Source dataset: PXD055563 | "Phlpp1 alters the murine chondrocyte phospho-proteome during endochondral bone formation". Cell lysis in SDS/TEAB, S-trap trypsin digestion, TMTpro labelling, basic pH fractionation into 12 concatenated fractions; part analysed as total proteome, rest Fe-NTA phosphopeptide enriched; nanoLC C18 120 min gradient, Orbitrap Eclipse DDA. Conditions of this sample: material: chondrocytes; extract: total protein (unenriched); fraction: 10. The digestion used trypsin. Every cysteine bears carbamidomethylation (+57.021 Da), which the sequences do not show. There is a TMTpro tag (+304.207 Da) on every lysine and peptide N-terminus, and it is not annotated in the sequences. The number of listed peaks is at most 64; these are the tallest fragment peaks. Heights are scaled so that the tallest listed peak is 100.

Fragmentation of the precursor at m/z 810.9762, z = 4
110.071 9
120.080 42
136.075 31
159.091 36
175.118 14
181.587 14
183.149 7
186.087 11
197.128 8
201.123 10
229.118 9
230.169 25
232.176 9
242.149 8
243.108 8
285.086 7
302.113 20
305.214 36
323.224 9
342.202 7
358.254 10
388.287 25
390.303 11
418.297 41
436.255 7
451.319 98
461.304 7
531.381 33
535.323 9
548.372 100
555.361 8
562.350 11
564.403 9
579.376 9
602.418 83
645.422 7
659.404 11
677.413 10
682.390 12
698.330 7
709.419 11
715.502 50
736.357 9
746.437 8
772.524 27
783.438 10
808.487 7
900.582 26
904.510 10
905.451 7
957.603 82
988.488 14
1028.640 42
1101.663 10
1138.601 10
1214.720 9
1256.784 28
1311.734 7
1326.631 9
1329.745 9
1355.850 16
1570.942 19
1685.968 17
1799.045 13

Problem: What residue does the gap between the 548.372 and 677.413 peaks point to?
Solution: That is a gap of 129.041, so it matches glutamate (E) (residue mass 129.043).

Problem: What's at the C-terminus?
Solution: Lysine [K].

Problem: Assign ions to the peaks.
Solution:
451.32,y1 +K
548.37,y2 +P
677.41,y3 +E
555.36,y4++ +K
1256.78,y5 +F
1355.85,y6 +V
1570.94,y8 +SQ
1685.97,y9 +D
1799.05,y10 +I
418.30,b1 +L
531.38,b2 +L
602.42,b3 +A
715.50,b4 +L
772.52,b5 +G
900.58,b6 +Q
957.60,b7 +G
1028.64,b8 +A
1214.72,b9 +W
1329.75,b10 +D
659.40,y3-H2O
1311.73,b10-H2O
390.30,a1
186.09,int(GQ)
201.12,int(DL-CO)
229.12,int(DL)
242.15,int(ALG)
243.11,int(GQG)
302.11,int(WD)
342.20,int(DLI)
562.35,int(KE)
709.42,int(FKE)
808.49,int(VFKE)
120.08,imm(F)
159.09,imm(W)
305.21,intact tag

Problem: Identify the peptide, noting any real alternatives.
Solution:
1) LLALGQGAWDLIDSQVFKEPK (near certain, 99%)

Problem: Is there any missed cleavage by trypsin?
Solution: Count: 1. Location: after K18.

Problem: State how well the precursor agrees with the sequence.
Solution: The m/z should be 810.9758 in theory, so the error is +0.5 ppm.

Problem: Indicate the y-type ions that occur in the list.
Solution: y1, y2, y3, y4, y5, y6, y8, y9 and y10.